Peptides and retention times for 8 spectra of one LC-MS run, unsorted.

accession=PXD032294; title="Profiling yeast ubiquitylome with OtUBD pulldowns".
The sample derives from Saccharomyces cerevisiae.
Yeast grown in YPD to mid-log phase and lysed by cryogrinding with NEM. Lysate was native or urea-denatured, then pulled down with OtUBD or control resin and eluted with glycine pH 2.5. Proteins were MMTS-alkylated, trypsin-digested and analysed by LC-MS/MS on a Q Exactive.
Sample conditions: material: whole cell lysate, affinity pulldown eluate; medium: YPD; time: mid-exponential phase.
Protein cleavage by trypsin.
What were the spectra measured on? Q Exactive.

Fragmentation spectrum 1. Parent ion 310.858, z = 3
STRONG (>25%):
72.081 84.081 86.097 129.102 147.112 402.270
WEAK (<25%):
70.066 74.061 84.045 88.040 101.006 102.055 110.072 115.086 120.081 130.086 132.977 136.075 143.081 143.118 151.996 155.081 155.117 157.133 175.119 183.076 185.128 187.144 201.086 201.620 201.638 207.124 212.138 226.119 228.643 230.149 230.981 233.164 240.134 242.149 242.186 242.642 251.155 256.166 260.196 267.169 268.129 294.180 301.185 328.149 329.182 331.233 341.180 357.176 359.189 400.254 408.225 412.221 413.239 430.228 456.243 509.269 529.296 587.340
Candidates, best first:
1. TKEAVAALK, probability 0.99
Ions assigned:
72.081  V immonium
86.097  L/I immonium
129.102  y1-H2O
84.081  K-NH3 immonium
147.112  y1
402.270  y4
260.196  y2
430.228  b4
331.233  y3
130.086  y1-NH3
74.061  y1^2
84.045  E-H2O immonium
157.133  int AL-CO
230.149  b2
143.081  int AA
115.086  int AA-CO
359.189  b3
242.186  y2-H2O
529.296  b5
102.055  E immonium
341.180  b3-H2O
242.149  int AVA
412.221  b4-H2O
201.086  int EA
256.166  int AAL
183.076  int EA-H2O
201.638  y4^2
185.128  int AL
329.182  int KEA
212.138  b2-H2O
RT: 34.0 min

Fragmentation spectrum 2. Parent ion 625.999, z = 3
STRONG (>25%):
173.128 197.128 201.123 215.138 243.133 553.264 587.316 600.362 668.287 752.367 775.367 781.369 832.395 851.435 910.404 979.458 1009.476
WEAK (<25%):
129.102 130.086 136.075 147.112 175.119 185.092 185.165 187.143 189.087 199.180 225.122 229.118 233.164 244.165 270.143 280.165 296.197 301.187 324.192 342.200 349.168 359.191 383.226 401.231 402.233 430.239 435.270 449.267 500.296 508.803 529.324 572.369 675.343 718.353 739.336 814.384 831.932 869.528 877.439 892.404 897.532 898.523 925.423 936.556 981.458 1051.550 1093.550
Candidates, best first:
1. RPFKAPSLFGGMGQTGPK, probability 0.99
Ions assigned:
832.395  y9
979.458  y10
775.367  y8
851.435  y17-H2O^2
587.316  y6
600.362  b5
129.102  y1-H2O
402.233  y4
449.267  b8^2
147.112  y1
869.528  a8
897.532  b8
301.187  y3
383.226  b3-H2O
814.384  y9-H2O
401.231  b3
529.324  b4
244.165  y2
718.353  y7
130.086  y1-NH3
RT: 98.3 min

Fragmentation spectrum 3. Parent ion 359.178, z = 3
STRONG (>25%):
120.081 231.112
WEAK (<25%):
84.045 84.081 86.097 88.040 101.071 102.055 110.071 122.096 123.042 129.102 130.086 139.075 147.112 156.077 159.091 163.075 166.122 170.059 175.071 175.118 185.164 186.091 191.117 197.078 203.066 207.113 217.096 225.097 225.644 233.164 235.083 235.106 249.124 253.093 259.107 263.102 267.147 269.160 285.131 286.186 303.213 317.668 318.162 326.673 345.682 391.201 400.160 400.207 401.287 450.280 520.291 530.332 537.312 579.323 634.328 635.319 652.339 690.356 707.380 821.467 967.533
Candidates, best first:
1. EFFDSFKR, probability 0.99
Ions assigned:
120.081  F immonium
537.312  y4
652.339  y5
400.207  y6^2
269.160  y4^2
326.673  y5^2
84.045  E-H2O immonium
175.118  y1
450.280  y3
303.213  y2
235.106  int SF
263.102  int FD
102.055  a1
217.096  int SF-H2O
225.644  y3^2
84.081  K-NH3 immonium
207.113  int SF-CO
317.668  y5-H2O^2
391.201  y6-H2O^2
318.162  y5-NH3^2
175.071  int DS-CO
249.124  a2
259.107  b2-H2O
634.328  y5-H2O
88.040  D immonium
203.066  int DS
286.186  y2-NH3
520.291  y4-NH3
RT: 88.2 min

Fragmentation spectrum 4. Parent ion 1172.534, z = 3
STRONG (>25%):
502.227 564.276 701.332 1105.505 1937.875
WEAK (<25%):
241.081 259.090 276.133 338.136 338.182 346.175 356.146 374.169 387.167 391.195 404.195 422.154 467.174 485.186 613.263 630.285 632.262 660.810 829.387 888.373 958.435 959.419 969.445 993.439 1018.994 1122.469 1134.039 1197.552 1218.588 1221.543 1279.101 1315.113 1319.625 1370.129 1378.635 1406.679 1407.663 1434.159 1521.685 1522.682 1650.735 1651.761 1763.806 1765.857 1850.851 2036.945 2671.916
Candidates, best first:
1. [Acetyl]-SEPEFQQAYEEVVSSLEDSTLFEQHPEYR, probability 0.99
Ions assigned:
564.276  y4
701.332  y5
1105.505  y8
502.227  int PEFQ
1937.875  y16
374.169  int PEF
338.182  y2
829.387  y6
958.435  y7
485.186  b4
1406.679  y11
959.419  b8
630.285  int PEFQQ
1650.735  y13
1522.682  y12 M+1
1218.588  y9
1521.685  y12
1319.625  y10
1850.851  y15
1763.806  y14
356.146  b3
338.136  b3-H2O
2036.945  y17
632.262  b5
969.445  y16^2
241.081  b2-H2O
276.133  int FQ
1434.159  y24-NH3^2
259.090  b2
1122.469  b9
467.174  b4-H2O
888.373  b7
404.195  int FQQ
1197.552  y20^2
422.154  int YEE
1370.129  y23-NH3^2
1378.635  y23^2
1279.101  y21^2
1018.994  y17^2
RT: 170.6 min

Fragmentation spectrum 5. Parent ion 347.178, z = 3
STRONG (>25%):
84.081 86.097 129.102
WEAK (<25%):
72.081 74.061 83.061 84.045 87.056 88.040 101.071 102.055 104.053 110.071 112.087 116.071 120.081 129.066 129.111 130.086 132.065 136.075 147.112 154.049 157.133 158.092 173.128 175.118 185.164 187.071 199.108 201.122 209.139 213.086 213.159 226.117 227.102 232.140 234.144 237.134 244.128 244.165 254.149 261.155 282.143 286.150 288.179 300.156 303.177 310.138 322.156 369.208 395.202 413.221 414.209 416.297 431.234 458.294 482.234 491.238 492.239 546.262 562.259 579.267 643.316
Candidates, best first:
1. EGIPPDQQR, probability 0.99
Ions assigned:
86.097  L/I immonium
175.118  y1
84.045  E-H2O immonium
303.177  y2
431.234  y3
414.209  y3-NH3
88.040  D immonium
546.262  y4
643.316  y5
101.071  Q immonium
102.055  a1
310.138  int PPD
300.156  b3
158.092  y1-NH3
286.150  y2-NH3
187.071  b2
282.143  b3-H2O
413.221  y3-H2O
112.087  R-NH3 immonium
RT: 32.2 min

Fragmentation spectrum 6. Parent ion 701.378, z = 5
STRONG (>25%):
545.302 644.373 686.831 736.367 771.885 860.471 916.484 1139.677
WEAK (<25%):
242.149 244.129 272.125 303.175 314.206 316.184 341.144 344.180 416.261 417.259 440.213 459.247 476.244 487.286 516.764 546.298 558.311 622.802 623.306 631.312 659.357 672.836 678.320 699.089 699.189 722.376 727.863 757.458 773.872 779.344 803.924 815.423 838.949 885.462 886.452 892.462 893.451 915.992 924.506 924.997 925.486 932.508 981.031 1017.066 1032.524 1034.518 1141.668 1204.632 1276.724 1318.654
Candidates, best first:
1. SKRPWTEFPDQVAIQLNDTHPTLAIVELQR, probability 0.99
Ions assigned:
1139.677  y10
686.831  b11^2
644.373  y5
545.302  y4
736.367  b12^2
771.885  b13^2
860.471  y15^2
916.484  y24^3
1032.524  b8
416.261  y3
516.764  b8^2
623.306  b10^2 M+1
341.144  int PDQ
622.802  b10^2
803.924  y14^2
915.992  y16-NH3^2
981.031  y17^2
892.462  b15^2
678.320  b11-NH3^2
440.213  int PDQV
242.149  int IQ
924.506  y16^2
885.462  b7
757.458  y6
1276.724  y11
727.863  b12-NH3^2
303.175  y2
RT: 151.5 min

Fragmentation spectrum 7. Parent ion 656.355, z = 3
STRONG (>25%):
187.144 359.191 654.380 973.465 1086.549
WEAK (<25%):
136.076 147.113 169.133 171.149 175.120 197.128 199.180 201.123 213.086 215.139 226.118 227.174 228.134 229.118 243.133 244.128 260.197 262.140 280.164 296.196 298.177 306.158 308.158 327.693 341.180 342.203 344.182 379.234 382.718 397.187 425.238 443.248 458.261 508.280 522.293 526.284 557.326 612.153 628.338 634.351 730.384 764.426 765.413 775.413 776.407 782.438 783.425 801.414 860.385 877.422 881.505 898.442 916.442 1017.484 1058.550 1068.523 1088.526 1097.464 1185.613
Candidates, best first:
1. ILDKMEADGLVQPVVPDK, probability 0.99
Ions assigned:
359.191  y3
654.380  y6
1086.549  b10
973.465  b9
765.413  y7-NH3
458.261  y4
197.128  int PV
228.134  int VQ
147.113  y1
262.140  y2
199.180  a2
782.438  y7
169.133  int PV-CO
382.718  y7-H2O^2
296.196  int PVV
201.123  int LD-CO
730.384  b6
213.086  int PD
1058.550  a10
881.505  y8
801.414  b7
244.128  y2-H2O
327.693  y6^2
227.174  b2
229.118  int LD
1185.613  b11
341.180  y3-H2O
557.326  y5
764.426  y7-H2O
916.442  b8
226.118  int QP
898.442  b8-H2O
342.203  b3
RT: 105.8 min

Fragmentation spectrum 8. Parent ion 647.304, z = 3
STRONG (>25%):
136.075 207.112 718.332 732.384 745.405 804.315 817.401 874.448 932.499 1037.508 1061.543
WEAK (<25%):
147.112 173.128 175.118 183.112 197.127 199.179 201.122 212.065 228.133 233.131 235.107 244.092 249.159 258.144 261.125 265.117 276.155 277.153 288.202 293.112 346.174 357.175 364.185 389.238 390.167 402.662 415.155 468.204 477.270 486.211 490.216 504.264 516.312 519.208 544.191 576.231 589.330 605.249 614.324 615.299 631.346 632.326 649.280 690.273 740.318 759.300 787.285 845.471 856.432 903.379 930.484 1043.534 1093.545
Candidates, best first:
1. M[Oxidation]LEEGNNVYEIQDLEK, probability 0.99
Ions assigned:
136.075  Y immonium
1037.508  y8
745.405  y6
874.448  y7
804.315  b7
293.112  int YE
265.117  int YE-CO
504.264  y4
632.326  y5
261.125  b2
390.167  b3
690.273  b6
787.285  b7-NH3
357.175  int IQD
519.208  b4
233.131  a2
389.238  y3
903.379  b8
615.299  y5-NH3
258.144  y2-H2O
856.432  y7-H2O
147.112  y1
197.127  b2-CH4SO
276.155  y2
244.092  int QD
740.318  b7-CH4SO
576.231  b5
415.155  int EGNN
RT: 101.3 min